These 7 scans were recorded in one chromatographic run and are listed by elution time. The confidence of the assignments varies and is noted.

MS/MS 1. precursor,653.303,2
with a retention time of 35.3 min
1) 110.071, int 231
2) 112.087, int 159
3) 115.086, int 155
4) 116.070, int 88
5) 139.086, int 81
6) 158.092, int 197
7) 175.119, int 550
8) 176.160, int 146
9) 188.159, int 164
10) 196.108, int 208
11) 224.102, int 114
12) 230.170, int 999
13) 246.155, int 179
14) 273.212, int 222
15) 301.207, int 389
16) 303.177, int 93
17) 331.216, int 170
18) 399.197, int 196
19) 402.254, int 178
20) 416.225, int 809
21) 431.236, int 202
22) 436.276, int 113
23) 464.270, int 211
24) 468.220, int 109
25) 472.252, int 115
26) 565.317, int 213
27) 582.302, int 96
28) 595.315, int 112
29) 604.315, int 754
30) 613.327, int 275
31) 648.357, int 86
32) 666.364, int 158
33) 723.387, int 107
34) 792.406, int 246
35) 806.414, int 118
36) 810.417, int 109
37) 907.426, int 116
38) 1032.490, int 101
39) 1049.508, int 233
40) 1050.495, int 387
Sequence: [TMT6plex]-AYTTGS[Phospho]PGSR, 98%
Assigned peaks:
mz,ion
112.087,Imm-R-NH3
158.092,y1-NH3
175.119,y1
230.170,whole tag
273.212,a1
301.207,b1
399.197,y4-NH3
416.225,y4
436.276,a2
464.270,b2
565.317,b3
604.315,precursor-H3PO4++
648.357,b4-H2O
666.364,b4
723.387,b5
792.406,b6-H3PO4
907.426,y9-H3PO4

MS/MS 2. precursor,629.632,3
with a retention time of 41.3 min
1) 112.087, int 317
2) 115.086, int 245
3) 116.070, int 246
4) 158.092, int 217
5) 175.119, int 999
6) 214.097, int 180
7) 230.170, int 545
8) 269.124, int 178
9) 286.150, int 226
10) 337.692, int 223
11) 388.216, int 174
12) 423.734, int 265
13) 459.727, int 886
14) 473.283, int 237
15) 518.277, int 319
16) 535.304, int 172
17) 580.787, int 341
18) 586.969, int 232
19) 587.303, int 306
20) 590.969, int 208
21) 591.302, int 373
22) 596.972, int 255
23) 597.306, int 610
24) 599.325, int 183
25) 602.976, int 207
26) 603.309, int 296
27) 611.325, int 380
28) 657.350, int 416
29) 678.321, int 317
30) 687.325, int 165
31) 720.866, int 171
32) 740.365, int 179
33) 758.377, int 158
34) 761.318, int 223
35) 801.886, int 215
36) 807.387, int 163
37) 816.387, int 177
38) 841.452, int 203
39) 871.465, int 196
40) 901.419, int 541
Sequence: [TMT6plex]-SSGGREDLESS[Phospho]GLQR, 65% or [TMT6plex]-SSGGREDLES[Phospho]SGLQR, 30%
Assigned peaks (top candidate):
mz,ion
112.087,Imm-R-NH3
158.092,y1-NH3
175.119,y1
230.170,whole tag
286.150,y2-NH3
337.692,b5++
459.727,b7++
473.283,y4
518.277,b4
580.787,b9++
596.972,precursor-H3PO4+++
657.350,b5-NH3
687.325,b12-H3PO4++
758.377,y7-H3PO4
871.465,y8-H3PO4
901.419,b7-NH3

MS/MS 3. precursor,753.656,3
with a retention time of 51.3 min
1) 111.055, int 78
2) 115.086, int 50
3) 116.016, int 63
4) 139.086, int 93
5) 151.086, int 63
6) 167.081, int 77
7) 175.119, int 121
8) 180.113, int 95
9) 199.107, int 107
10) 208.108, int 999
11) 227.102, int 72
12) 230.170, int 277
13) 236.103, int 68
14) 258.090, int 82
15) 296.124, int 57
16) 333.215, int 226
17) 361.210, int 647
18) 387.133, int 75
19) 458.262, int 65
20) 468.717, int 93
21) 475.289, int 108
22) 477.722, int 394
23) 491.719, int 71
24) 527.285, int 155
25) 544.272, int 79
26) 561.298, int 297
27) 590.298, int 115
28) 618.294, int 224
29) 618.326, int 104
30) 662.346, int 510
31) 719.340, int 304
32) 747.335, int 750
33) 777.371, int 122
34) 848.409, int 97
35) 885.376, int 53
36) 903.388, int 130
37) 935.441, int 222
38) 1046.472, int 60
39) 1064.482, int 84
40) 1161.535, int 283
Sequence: [TMT6plex]-MPC[Carbamidomethyl]ESS[Phospho]PPESADTPTSTR, 85% or [TMT6plex]-MPC[Carbamidomethyl]ES[Phospho]SPPESADTPTSTR, 15%
Assigned peaks (top candidate):
mz,ion
175.119,y1
199.107,int TP
227.102,int PE
230.170,whole tag
258.090,int PC[Carbamidomethyl]
333.215,a1
361.210,b1
387.133,int PC[Carbamidomethyl]E
458.262,b2
544.272,y5-NH3
561.298,y5
590.298,a3
618.294,b3
662.346,y6
719.340,a4
747.335,b4
777.371,y7
848.409,y8
903.388,b6-H3PO4
935.441,y9
1046.472,y10-H2O
1064.482,y10
1161.535,y11

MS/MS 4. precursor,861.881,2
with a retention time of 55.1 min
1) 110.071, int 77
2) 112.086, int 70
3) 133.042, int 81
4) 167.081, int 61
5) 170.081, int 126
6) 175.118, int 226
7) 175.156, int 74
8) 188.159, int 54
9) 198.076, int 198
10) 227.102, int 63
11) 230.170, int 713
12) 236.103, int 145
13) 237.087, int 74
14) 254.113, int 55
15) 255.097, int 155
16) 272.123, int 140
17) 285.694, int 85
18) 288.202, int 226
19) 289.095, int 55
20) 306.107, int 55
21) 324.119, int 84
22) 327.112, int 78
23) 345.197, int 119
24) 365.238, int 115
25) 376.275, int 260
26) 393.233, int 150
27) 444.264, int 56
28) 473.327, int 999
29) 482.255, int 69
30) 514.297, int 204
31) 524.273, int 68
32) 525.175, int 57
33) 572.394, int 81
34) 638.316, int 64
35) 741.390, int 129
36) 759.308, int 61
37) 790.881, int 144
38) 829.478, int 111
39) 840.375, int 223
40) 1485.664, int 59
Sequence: [TMT6plex]-YMNSDTTS[Phospho]PELR, 70% or [TMT6plex]-YMNSDT[Phospho]TSPELR, 15% or [TMT6plex]-YMNSDTT[Phospho]SPELR, 15%
Assigned peaks (top candidate):
mz,ion
112.086,Imm-R-NH3
175.118,y1
230.170,whole tag
288.202,y2
365.238,a1
393.233,b1
514.297,y4
524.273,b2
638.316,b3
840.375,b5

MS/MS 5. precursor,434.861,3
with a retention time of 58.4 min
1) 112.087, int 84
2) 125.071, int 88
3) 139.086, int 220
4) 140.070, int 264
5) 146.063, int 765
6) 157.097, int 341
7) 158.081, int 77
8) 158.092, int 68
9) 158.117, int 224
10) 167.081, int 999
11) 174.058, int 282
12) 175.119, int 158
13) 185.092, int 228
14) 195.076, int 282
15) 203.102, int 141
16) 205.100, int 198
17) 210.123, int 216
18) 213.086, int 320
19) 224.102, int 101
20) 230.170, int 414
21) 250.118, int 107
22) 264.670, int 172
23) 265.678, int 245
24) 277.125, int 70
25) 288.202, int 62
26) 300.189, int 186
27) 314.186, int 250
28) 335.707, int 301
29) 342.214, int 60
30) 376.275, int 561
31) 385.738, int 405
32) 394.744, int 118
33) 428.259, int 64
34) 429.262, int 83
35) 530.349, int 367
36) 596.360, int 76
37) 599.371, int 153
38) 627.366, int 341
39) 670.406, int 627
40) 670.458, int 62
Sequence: [Acetyl]-METMAS[Phospho]PGK[TMT6plex], 85% or something unlisted, 15%
Assigned peaks:
mz,ion
146.063,a1
174.058,b1
230.170,whole tag
265.678,y3++
300.189,y4-H3PO4++
335.707,y5-H3PO4++
376.275,y1
530.349,y3
599.371,y4-H3PO4
670.406,y5-H3PO4

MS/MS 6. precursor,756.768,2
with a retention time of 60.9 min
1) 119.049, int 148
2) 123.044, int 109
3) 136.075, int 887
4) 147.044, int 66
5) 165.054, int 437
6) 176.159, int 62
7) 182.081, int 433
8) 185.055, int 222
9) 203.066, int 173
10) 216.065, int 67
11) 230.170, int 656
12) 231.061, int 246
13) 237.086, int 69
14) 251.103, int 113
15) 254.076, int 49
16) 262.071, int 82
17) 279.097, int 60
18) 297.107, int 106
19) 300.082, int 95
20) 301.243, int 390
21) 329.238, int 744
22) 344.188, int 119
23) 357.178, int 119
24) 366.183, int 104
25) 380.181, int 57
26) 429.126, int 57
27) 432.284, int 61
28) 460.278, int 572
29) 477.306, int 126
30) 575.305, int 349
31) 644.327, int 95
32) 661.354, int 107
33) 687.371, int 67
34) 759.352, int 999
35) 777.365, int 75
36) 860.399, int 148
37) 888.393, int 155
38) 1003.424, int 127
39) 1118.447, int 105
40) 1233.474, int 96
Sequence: [TMT6plex]-VMDS[Phospho]DEDDDY, 99%
Assigned peaks:
mz,ion
136.075,Imm-Y
182.081,y1
203.066,int DD-CO
230.170,whole tag
231.061,int DD
279.097,y2-H2O
297.107,y2
301.243,a1
329.238,b1
432.284,a2
460.278,b2
575.305,b3
644.327,b4-H3PO4
759.352,b5-H3PO4
888.393,b6-H3PO4
1003.424,b7-H3PO4
1118.447,b8-H3PO4
1233.474,b9-H3PO4

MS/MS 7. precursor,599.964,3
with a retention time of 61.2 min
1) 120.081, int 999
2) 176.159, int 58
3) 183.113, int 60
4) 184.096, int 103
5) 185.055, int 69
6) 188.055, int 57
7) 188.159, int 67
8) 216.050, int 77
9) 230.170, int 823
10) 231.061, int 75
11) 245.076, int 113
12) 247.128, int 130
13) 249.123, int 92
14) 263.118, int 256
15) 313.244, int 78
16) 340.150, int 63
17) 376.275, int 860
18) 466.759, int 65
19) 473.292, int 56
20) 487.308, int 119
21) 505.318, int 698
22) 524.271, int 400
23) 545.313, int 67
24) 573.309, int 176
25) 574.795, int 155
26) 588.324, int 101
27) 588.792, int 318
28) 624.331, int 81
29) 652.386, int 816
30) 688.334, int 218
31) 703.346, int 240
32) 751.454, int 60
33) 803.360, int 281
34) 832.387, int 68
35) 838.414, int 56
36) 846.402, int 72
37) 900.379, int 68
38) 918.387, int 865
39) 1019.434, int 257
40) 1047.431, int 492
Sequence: [TMT6plex]-SRY[Phospho]SDLDFEK[TMT6plex], 90%
Assigned peaks:
mz,ion
120.081,Imm-F
230.170,whole tag
376.275,y1
487.308,y2-H2O
505.318,y2
652.386,y3
688.334,a3
803.360,b4
900.379,b5-H2O
918.387,b5

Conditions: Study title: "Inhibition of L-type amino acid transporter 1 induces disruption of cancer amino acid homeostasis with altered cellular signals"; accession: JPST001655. This one is from Homo sapiens. Tryptic phosphopeptides enriched by Fe(III)-IMAC, TMT 10-plex labeled, mixed, high pH C18 fractionated; nano LC-MS/MS on Q Exactive, MS2-based TMT quantitation. Sample details: material: biliary tract cancer cells; strain: KKU-100; time: 30 min; extract: Fe(III)-IMAC phosphopeptide enrichment. Proteins were subjected to digestion with trypsin. Data were collected on Q Exactive.